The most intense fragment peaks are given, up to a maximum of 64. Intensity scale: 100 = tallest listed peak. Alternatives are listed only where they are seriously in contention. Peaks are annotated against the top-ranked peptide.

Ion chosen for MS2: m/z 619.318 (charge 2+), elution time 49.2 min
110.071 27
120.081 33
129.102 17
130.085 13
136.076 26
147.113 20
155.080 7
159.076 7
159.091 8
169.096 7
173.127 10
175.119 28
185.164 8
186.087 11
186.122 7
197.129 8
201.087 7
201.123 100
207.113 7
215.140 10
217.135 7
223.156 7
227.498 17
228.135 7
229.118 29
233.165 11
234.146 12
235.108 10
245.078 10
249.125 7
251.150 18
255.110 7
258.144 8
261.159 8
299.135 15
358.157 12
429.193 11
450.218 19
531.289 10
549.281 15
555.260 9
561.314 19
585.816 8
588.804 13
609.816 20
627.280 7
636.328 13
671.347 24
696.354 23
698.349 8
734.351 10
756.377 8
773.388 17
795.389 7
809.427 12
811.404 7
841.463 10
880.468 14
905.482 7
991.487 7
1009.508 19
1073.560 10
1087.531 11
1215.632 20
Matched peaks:
147.113 → y1
234.146 → y2
450.218 → y4
549.281 → y5
696.354 → y6
809.427 → y7
880.468 → y8
1009.508 → y9
229.118 → b2
358.157 → b3
429.193 → b4
129.102 → y1-H2O
130.085 → y1-NH3
991.487 → y9-H2O
671.347 → b6-H2O
201.123 → a2
120.081 → Imm-F
Likeliest peptide: DIEALFVSESK
Match probability: 99%
Modified residues: none
Protein match: Complement factor B (CFB, P81187)
Protein positions: 627-637
Species: Bos taurus
Neutral mass: 1236.621 Da
Residues whose order the peaks leave open: D1-I2, S8-E9

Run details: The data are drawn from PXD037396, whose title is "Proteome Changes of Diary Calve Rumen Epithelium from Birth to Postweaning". This sample is of Bos taurus origin. Recorded for this sample: strain: Holstein; material: rumen epithelium. The digest was prepared with trypsin. Measured on Q Exactive HF (HCD).